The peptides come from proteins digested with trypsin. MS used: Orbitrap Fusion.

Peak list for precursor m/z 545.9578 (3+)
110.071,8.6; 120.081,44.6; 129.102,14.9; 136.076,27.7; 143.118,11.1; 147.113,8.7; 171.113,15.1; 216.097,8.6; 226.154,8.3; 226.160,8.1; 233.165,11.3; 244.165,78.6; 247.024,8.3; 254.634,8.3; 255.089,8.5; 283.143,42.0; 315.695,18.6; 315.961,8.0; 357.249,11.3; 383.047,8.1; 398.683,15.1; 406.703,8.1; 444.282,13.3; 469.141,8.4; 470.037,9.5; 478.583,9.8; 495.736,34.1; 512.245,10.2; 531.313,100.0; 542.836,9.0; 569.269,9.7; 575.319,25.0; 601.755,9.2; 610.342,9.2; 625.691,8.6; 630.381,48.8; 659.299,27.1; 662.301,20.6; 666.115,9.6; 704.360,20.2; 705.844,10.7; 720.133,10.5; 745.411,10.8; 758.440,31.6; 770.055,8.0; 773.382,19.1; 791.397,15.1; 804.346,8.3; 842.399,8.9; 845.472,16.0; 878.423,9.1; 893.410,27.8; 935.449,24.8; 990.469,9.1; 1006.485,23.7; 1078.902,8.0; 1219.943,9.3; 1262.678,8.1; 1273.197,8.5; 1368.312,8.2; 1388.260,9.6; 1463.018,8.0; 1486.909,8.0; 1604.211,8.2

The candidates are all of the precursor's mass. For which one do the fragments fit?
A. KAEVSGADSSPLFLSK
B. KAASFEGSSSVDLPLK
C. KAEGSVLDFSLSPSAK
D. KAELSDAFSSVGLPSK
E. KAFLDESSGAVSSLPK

Option: E; peptide: KAFLDESSGAVSSLPK. Tally of matched b and y ions: 1 for A, 2 for B, 1 for C, 2 for D and 15 for E.

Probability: 99%
Peaks accounted for:
147.113  y1
244.165  y2
357.249  y3
444.282  y4
531.313  y5
630.381  y6
315.695  y6^2
758.440  y8
845.472  y9
575.319  b5
704.360  b6
791.397  b7
878.423  b8
935.449  b9
1006.485  b10
129.102  y1-H2O
226.154  y2-H2O
773.382  b7-H2O
143.118  internal AV-CO
171.113  internal AV
216.097  internal SGA
120.081  imm F